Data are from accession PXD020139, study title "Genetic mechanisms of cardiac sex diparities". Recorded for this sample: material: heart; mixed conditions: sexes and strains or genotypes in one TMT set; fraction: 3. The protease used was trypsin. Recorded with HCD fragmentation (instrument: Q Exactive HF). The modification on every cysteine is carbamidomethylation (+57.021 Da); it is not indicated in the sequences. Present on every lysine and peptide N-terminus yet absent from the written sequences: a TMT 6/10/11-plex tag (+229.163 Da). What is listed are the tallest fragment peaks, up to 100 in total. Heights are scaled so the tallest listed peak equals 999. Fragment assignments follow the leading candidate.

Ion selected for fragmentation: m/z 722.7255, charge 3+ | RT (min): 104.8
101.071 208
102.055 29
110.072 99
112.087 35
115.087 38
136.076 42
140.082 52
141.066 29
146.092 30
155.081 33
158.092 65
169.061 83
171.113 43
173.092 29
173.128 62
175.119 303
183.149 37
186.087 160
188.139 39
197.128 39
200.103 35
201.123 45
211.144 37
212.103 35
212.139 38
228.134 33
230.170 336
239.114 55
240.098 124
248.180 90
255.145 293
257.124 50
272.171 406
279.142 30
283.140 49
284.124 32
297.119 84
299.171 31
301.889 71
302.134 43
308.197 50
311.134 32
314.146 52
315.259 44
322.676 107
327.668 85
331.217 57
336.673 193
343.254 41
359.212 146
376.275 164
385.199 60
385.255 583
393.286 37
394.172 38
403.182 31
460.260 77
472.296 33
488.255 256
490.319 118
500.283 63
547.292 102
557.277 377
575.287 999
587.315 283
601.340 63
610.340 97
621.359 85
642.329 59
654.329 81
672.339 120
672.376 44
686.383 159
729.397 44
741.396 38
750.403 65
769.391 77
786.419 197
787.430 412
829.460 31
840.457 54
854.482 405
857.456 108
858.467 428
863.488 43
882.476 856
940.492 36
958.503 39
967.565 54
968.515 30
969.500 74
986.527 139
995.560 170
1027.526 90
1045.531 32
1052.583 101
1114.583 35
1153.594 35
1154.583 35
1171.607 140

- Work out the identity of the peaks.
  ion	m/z
immonium Q	101.07
immonium E	102.06
immonium R-NH3	112.09
internal AT-H2O	155.08
y1-NH3	158.09
internal IG	171.11
internal AT	173.09
internal TV-CO	173.13
y1	175.12
internal PL-CO	183.15
internal GQ	186.09
internal QA	200.10
internal TV	201.12
internal PL	211.14
tag ion	230.17
y2-NH3	255.15
internal QQ	257.12
y2	272.17
internal VSD-H2O	284.12
internal IGQ	299.17
internal VSD	302.13
internal PPL	308.20
internal GQQ	314.15
a1	331.22
b1	359.21
y3	385.26
internal TVSD	403.18
a2	460.26
b2	488.26
y4	500.28
a3	547.29
b3-H2O	557.28
b3	575.29
y5	587.32
b4-H2O	654.33
b4	672.34
y6	686.38
a5	741.40
b5	769.39
y7	787.43
y8-H2O	840.46
a6	854.48
y8	858.47
b6	882.48
a7	967.57
y9-H2O	968.52
y9-NH3	969.50
y9	986.53
b7	995.56
b8	1052.58
y10	1114.58
y11-H2O	1153.59
y11-NH3	1154.58
y11	1171.61

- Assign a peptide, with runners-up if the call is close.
  EESPPLIGQQATVSDIPR
Conf.: 99%
Alternative assignments: nothing close

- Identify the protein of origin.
  Fibronectin (Fn1, P11276), residues 1525 to 1542.

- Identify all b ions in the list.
  b1, b2, b3, b4, b5, b6, b7 and b8.